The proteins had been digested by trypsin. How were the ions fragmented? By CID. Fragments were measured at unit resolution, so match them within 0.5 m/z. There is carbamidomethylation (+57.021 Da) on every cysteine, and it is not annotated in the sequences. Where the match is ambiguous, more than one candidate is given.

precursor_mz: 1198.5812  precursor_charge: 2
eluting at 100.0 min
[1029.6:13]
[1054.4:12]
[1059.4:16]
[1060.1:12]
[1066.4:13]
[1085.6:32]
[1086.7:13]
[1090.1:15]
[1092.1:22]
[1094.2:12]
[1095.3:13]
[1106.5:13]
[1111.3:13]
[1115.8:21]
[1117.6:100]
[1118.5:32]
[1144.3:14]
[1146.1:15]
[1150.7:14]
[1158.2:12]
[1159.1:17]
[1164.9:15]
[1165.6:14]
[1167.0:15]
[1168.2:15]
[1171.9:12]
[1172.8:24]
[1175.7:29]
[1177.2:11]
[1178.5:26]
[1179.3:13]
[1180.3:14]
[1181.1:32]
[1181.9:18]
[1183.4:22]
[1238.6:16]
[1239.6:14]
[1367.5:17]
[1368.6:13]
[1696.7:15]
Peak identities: y11 (1238.6), y12 +E (1367.5), b12 (1158.2), y11 iso1 (1239.6), y12 iso1 (1368.6)
Proposed sequence: GQEDGDVGDGVEGPVQEVLDLLR
Chance of being right: 0.60
Lower-ranked matches: something unlisted (prob. 0.40)